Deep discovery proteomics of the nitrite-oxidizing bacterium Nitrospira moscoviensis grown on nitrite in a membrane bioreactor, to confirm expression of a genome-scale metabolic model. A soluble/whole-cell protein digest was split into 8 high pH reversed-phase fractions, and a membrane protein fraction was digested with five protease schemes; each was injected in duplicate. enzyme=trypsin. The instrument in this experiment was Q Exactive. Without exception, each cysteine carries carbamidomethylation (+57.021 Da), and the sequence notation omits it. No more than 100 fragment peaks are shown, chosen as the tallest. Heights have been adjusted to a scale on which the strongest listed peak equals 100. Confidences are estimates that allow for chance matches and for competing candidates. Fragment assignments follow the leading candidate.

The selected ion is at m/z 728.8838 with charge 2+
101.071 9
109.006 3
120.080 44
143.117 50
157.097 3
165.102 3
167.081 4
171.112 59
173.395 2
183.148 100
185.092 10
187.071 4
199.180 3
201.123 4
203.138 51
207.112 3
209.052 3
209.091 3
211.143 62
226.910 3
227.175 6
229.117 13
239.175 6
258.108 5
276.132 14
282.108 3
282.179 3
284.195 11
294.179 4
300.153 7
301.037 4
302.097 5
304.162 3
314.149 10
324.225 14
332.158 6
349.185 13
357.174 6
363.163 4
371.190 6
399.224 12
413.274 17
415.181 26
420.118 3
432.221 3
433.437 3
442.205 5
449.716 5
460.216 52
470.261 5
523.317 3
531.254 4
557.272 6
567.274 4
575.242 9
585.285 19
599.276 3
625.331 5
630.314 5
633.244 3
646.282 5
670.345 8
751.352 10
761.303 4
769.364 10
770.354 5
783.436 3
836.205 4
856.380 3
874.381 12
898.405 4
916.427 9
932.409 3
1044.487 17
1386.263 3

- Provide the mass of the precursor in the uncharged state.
  From (m/z − 1.00728) × 2 we get 1455.753 Da.

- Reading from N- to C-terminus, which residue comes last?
  Alanine, written A.

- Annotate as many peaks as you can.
  203.138: y2, 413.274: y4, 171.112: b2, 284.195: b3, 399.224: b4, 470.261: b5, 585.285: b6, 769.364: b8, 916.427: b9, 1044.487: b10, 567.274: b6-H2O, 751.352: b8-H2O, 143.117: a2, 300.153: LDA internal, 302.097: DAD internal, 314.149: PSF-H2O internal, 324.225: PIL internal, 332.158: PSF internal, 363.163: SFQ internal, 415.181: LDAD internal, 460.216: PSFQ internal, 557.272: PSFQP internal, 101.071: imm Q, 120.080: imm F

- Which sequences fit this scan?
  * AVLDADPSFQPILA [confident]

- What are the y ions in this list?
  y2 and y4.

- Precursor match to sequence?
  -5.4 ppm, based on a calculated m/z of 728.8877.